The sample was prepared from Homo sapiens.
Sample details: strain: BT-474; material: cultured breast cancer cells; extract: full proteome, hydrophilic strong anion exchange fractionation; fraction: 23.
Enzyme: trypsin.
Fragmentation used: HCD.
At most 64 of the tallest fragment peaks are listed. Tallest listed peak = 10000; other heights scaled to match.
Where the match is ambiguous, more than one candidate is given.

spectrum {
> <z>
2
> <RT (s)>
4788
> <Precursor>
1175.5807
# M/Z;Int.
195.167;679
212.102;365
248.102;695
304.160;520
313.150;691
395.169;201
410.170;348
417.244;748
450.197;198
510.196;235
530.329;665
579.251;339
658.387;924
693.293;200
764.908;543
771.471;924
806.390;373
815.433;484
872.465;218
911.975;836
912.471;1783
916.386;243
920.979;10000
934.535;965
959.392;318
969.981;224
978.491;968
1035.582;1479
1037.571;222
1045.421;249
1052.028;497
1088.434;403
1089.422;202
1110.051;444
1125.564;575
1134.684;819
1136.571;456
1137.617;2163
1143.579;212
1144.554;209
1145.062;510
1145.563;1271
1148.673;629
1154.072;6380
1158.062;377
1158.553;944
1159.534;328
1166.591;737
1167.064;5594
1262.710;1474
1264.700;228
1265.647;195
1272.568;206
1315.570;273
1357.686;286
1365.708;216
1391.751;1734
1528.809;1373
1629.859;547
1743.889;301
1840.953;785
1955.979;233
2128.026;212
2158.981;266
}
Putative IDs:
1. (+43.01)-GFFDPNTHENLTYLQLLER (prob. 99%)
PTMs: carbamylation on the N-terminus
Elemental formula: C106H156N28O33
Theoretical neutral mass: 2349.1390 Da
Intensity explained: 67%
Cleavages seen: 17 of 18
Observed mass: 2349.147 Da
Residues the ladder does not order: E18-R19
Peak annotations:
| m/z | ion |
|---|---|
| 212.10 | internal PN |
| 248.10 | b2 |
| 304.16 | y2 |
| 313.15 | internal PNT |
| 395.17 | b3 |
| 410.17 | internal FFD |
| 417.24 | y3 |
| 510.20 | b4 |
| 530.33 | y4 |
| 579.25 | internal PNTHE |
| 658.39 | y5 |
| 693.29 | internal PNTHEN |
| 764.91 | y12 2+ |
| 771.47 | y6 |
| 815.43 | y13 2+ |
| 911.98 | y15-H2O 2+ |
| 912.47 | y15-NH3 2+ |
| 920.98 | y15 2+ |
| 934.54 | y7 |
| 959.39 | b8 |
| 969.98 | y16-NH3 2+ |
| 978.49 | y16 2+ |
| 1035.58 | y8 |
| 1052.03 | y17 2+ |
| 1088.43 | b9 |
| 1125.56 | y18 2+ |
| 1148.67 | y9 |
| 1167.06 | prec-NH3 2+ |
| 1262.71 | y10 |
| 1315.57 | b11 |
| 1391.75 | y11 |
| 1528.81 | y12 |
| 1629.86 | y13 |
| 1743.89 | y14 |
| 1840.95 | y15 |
| 1955.98 | y16 |